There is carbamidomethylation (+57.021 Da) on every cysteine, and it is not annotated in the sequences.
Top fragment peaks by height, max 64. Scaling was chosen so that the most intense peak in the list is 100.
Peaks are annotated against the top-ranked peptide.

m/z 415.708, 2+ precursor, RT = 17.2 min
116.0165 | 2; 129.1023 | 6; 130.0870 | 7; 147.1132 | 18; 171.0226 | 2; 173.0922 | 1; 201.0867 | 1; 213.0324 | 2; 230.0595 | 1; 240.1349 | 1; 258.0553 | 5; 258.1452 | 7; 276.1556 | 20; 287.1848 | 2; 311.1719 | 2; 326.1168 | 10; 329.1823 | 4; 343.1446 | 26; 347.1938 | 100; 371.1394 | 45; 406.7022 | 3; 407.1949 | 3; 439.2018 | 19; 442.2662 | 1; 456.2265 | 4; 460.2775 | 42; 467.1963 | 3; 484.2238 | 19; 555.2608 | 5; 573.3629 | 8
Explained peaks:
147.1132: y1 +K
276.1556: y2 +E
347.1938: y3 +A
460.2775: y4 +L
573.3629: y5 +L
287.1848: y5++
258.0553: b2 +CN[Ammonia-loss]
371.1394: b3 +L
484.2238: b4 +L
555.2608: b5 +A
129.1023: y1-H2O
130.0870: y1-NH3
258.1452: y2-H2O
329.1823: y3-H2O
442.2662: y4-H2O
467.1963: b4-NH3
230.0595: a2
343.1446: a3
456.2265: a4
406.7022: precursor-H2O++
407.1949: precursor-NH3++
173.0922: internal AE-CO
201.0867: internal AE
Peptide matches:
  CN[Ammonia-loss]LLAEK | 0.90
Elemental formula: C35H59N9O12S | Calculated monoisotopic mass: 829.4004 Da | Intensity explained: 90% | Bond coverage: 5 of 6 | Observed mass: 829.401 Da

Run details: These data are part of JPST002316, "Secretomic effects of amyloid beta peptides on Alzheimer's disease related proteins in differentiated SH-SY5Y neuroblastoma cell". The specimen is from Homo sapiens. Experimental condition: strain: SH-SY5Y; material: culture medium (secretome); treatment: none; medium: DMEM with 10% FBS; method: nanoLC ZenoTOF 7600 DDA. Proteolysis: trypsin. The technique used to fragment the peptides was HCD.